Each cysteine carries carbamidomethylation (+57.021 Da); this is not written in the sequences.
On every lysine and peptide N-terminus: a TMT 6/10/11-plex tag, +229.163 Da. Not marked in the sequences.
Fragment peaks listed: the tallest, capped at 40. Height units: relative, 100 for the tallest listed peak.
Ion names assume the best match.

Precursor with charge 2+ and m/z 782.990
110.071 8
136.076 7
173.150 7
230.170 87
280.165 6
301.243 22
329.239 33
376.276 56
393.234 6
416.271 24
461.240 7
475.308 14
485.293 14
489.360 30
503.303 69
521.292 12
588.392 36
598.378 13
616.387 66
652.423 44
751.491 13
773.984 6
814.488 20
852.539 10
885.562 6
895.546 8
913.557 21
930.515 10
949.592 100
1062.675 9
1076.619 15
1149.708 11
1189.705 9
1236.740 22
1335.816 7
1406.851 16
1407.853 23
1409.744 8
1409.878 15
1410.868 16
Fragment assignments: y1 = 376.276; y2 = 489.360; y3 = 652.423; y4 = 751.491; y5 = 852.539; y6 = 949.592; y7 = 1062.675; y8 = 1149.708; y9 = 1236.740; b1 = 329.239; b2 = 416.271; b3 = 503.303; b4 = 616.387; b6 = 814.488; b7 = 913.557; b8 = 1076.619; b9 = 1189.705; b3-18 = 485.293; b4-18 = 598.378; b7-18 = 895.546; a1 = 301.243; a4 = 588.392; a7 = 885.562; precursor-18^2+ = 773.984; internal-PTVY = 461.240; Imm-Y = 136.076; cleaved tag = 230.170
Best match: VSSLPTVYLK, 0.99
PTMs: only the fixed ones; Intensity explained: 84%

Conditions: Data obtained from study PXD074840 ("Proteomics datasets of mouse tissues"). The sample originates from Mus musculus. The sample: strain: C57BL/6N; sex: male and female mixed in TMT set. The protein sample was treated with trypsin for digestion. Which instrument and fragmentation? Orbitrap Exploris 240 and HCD.